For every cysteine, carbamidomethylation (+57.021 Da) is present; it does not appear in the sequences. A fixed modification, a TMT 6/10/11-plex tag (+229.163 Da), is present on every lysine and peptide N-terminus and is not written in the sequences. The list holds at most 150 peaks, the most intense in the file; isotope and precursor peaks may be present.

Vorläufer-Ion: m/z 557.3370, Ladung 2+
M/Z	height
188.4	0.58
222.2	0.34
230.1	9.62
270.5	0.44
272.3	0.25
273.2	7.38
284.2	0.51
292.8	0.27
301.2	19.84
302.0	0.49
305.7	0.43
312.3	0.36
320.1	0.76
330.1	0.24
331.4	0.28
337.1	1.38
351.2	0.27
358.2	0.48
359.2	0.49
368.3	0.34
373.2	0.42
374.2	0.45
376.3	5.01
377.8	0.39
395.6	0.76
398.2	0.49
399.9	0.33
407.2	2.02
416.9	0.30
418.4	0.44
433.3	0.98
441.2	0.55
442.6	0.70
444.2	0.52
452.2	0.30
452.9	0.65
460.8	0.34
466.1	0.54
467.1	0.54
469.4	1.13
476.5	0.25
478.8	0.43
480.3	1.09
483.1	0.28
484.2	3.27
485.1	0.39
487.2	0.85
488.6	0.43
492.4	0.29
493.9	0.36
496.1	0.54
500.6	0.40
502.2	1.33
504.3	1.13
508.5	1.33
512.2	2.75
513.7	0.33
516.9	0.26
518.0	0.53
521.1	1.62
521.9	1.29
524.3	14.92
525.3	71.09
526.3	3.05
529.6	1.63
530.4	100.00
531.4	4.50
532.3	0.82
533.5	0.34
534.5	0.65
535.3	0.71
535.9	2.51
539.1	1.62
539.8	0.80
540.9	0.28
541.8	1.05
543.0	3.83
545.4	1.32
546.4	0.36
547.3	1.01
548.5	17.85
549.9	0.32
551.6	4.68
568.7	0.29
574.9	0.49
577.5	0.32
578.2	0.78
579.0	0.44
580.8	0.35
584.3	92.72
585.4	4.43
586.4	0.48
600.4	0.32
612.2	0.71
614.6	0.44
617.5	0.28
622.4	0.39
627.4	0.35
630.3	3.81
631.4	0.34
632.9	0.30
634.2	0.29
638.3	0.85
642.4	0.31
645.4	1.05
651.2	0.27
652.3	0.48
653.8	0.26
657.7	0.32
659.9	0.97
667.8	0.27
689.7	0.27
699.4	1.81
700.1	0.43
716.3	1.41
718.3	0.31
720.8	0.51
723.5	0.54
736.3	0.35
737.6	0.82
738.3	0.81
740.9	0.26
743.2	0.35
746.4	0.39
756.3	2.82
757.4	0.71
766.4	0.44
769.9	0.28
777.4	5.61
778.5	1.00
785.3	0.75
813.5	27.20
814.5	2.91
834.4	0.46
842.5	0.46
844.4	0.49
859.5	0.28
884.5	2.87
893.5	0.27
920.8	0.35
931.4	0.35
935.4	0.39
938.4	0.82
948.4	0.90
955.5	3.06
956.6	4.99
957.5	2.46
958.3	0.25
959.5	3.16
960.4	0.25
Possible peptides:
  APADPGK (prob. 0.99)
Elemental formula: C44[13C]8H86N10[15N]2O14
Calculated mass: 1112.6596 Da
Error: -0.1 ppm
Matched intensity: 57%
Bonds covered: 3 of 6
Protein: Serine/threonine-protein kinase PLK1 (PLK1, P53350)
Location: 13-19
Residues whose order the peaks leave open: P2-D4, P5-G6
Fragment ions: y1+ 376.3; y3+ 530.4; y6+ 813.5; y6++ 407.2; b1+ 301.2; b4+ 584.3; a1+ 273.2; parent-H2O++ 548.5; y3+ 13C 531.4; b4+ 13C 585.4; y6+ 13C 814.5

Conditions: The biological source of the sample is Homo sapiens. Experimental condition: fraction: 17. For digestion, trypsin was used. The instrument was Orbitrap Fusion Lumos, and the fragmentation method was CID. The fragment scans are low resolution (about ±0.5 m/z).